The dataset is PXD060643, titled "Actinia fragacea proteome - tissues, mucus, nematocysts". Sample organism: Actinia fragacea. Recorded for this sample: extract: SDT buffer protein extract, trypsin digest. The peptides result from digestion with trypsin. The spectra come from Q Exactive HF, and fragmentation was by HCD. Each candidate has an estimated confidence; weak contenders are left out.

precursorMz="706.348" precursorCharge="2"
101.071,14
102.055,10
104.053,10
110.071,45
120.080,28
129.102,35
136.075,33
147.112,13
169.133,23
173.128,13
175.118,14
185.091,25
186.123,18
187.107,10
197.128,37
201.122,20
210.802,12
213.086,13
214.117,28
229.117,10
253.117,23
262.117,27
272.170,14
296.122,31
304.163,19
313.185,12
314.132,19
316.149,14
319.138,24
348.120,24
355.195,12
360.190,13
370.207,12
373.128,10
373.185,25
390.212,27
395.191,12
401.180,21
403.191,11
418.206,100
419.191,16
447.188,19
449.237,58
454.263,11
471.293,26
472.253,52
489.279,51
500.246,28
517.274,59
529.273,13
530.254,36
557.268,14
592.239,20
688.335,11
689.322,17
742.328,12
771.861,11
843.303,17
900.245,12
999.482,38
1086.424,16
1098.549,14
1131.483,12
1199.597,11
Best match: DPTVFDEHPNLK
Assignment confidence: fair
Precursor neutral mass: 1410.681 Da
Assignments: 102.06 = imm E, 110.07 = imm H, 120.08 = imm F, 129.10 = y(1)-H2O, 147.11 = y(1), 185.09 = a(2), 213.09 = b(2), 296.12 = b(3)-H2O, 314.13 = b(3), 360.19 = y(6)-H2O(2+), 395.19 = b(4)-H2O, 454.26 = y(4)-NH3, 471.29 = y(4), 500.25 = y(8)(2+), 999.48 = y(8), 1098.55 = y(9), 1199.60 = y(10)